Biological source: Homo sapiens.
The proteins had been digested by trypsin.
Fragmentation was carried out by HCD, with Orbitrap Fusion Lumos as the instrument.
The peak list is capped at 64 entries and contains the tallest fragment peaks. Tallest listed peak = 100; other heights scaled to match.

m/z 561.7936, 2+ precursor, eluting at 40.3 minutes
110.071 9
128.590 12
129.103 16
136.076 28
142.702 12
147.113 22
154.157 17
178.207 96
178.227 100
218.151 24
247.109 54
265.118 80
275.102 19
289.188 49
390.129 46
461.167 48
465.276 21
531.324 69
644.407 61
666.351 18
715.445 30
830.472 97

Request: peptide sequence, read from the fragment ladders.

A neutral mass of 1121.573 Da follows from the precursor at m/z 561.7936 with charge 2+.

Beginning at water plus a proton (19.018), read the y ions from the C-terminus:
y1 147.113: +128.095 = K
y2 218.151: +71.038 = A
y3 289.188: +71.037 = A
y ion 531.324: +242.136 = tentatively E + L/I, or K + N, order unknown
y ion 644.407: +113.083 = L/I
y ion 715.445: +71.038 = A
y ion 830.472: +115.027 = D
What remains between the final y ion and the whole peptide (MH+)? 292.11 = tentatively E + Y, order unknown

That gives <gap 292.11>DAL<gap 242.136>AAK; these steps do not settle the rest. Any L could be I.

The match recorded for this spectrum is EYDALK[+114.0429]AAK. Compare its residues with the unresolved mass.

292.11 = EY (calculated 292.106)
242.136 = K[+114.0429] (calculated 242.138)
Peptide mass: 1121.572 Da (calculated).

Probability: 99%
Annotated peaks:
129.10	y_1-H2O
136.08	immonium Y
147.11	y_1
218.15	y_2
265.12	a_2
275.10	b_2-H2O
289.19	y_3
390.13	b_3-H2O
461.17	b_4-H2O
531.32	y_4
644.41	y_5
715.45	y_6
830.47	y_7